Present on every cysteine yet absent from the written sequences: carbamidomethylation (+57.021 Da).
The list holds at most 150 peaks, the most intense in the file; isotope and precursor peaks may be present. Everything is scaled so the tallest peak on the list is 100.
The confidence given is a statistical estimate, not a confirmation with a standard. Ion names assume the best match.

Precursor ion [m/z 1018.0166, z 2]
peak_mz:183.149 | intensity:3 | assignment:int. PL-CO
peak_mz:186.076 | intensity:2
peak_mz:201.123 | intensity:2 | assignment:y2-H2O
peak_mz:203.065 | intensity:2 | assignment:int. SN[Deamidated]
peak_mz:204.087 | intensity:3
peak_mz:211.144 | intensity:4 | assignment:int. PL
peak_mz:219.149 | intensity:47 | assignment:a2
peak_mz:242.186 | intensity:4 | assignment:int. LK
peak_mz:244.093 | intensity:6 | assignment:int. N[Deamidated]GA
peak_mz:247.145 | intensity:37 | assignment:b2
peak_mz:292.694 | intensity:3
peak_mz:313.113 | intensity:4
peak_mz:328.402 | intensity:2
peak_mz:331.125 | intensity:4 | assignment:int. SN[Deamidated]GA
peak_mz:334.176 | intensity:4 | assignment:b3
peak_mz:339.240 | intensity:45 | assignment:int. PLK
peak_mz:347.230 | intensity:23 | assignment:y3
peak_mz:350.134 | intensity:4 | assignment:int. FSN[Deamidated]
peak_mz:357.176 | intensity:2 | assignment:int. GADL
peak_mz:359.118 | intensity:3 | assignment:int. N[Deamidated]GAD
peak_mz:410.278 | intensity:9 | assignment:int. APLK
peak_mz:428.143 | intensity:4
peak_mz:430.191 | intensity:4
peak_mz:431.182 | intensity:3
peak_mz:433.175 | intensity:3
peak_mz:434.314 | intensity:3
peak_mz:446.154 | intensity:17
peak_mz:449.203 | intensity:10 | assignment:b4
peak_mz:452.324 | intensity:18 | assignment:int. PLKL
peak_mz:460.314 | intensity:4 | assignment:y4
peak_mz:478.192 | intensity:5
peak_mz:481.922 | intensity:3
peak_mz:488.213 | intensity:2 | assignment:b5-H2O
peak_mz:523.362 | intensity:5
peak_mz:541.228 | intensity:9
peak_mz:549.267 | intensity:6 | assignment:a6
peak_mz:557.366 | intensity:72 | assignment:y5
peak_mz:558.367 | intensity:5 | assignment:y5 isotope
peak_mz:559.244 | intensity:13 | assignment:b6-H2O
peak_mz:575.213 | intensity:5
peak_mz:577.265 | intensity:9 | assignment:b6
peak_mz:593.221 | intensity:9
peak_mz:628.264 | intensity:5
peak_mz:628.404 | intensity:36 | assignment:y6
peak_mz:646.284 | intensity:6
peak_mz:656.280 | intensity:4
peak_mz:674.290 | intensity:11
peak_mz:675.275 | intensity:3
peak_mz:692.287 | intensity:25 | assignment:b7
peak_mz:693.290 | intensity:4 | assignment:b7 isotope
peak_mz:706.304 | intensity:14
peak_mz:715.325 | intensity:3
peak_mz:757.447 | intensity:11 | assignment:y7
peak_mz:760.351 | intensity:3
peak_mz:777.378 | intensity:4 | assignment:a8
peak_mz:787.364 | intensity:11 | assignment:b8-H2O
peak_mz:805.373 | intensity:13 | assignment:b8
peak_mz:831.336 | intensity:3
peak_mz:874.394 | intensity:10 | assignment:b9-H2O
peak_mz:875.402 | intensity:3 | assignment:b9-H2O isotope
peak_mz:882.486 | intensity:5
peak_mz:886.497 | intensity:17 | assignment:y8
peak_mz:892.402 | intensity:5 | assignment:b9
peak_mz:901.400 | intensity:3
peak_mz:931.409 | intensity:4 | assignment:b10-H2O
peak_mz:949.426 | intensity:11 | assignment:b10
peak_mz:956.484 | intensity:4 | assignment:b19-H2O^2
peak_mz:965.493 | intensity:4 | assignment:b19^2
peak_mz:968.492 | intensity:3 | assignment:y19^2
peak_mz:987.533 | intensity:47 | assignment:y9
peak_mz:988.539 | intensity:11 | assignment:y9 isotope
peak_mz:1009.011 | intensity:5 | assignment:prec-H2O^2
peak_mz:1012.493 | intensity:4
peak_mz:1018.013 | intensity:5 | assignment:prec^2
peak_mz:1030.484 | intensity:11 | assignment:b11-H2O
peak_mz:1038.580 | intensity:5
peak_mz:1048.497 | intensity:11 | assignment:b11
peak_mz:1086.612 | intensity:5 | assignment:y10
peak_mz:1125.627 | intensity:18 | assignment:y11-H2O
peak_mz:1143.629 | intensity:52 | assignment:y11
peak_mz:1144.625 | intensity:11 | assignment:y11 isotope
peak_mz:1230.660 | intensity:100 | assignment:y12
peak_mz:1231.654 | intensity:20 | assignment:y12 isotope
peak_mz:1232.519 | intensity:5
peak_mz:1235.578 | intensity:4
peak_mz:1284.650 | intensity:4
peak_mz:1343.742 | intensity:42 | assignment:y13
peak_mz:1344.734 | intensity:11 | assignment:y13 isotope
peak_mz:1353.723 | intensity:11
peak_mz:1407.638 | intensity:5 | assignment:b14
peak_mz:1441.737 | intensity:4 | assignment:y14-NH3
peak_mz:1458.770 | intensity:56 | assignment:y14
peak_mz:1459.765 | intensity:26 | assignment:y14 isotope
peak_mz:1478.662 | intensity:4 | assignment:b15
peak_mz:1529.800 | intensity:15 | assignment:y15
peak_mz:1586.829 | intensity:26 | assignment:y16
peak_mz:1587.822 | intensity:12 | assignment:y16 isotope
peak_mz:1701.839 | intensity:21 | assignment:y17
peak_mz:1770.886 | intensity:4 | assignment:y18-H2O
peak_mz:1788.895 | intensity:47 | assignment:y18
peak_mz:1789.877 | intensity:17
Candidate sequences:
- VFSN[Deamidated]GADLSGVTEEAPLKLS	0.99
Chemical formula: C89H143N21O33
Theoretical neutral mass: 2034.0157 Da
Mass error: +1.4 ppm
Matched intensity: 85%
Cleavages seen: 18 of 19
Protein match: Alpha-1-antitrypsin (SERPINA1, P01009)
Protein's organism: Homo sapiens
Precursor neutral mass: 2034.019 Da
Order taken from the database: K18-L19

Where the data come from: The sample was prepared from Homo sapiens. Conditions of this sample: material: cerebrospinal fluid microvesicles. Fragmented using HCD.